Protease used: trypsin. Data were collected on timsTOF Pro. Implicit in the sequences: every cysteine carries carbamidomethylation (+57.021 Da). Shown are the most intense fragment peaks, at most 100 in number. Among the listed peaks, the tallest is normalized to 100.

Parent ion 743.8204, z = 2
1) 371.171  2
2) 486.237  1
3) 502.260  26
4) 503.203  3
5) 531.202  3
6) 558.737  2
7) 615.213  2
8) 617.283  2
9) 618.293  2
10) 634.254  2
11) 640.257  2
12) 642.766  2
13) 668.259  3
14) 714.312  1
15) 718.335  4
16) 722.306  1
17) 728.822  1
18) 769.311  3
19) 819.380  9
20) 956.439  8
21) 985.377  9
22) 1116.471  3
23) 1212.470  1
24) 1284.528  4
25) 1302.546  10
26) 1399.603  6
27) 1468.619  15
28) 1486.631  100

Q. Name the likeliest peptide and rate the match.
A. {"SPWCHTTDPETR": "confident"}

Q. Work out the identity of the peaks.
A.
b_3 371.171
y_4 502.260
a_4 503.203
b_4 531.202
y_9²⁺ 558.737
y_5 617.283
y_10-H2O²⁺ 642.766
b_5 668.259
y_6 718.335
b_6 769.311
y_7 819.380
y_8 956.439
b_8 985.377
y_9 1116.471
y_10-H2O 1284.528
y_10 1302.546
y_11 1399.603
precursor 1486.631

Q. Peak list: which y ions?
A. y4, y5, y6, y7, y8, y9, y10 and y11.

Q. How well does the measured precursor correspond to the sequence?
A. The mass error is -3.0 ppm, as the calculated m/z is 743.8226.

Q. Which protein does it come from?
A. Plasminogen (LOC113114833, A0A6P6QW07, Carassius auratus), residues 339 to 350 (not unique: other genes encoding it, 11).

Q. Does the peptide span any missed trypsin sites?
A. No missed sites.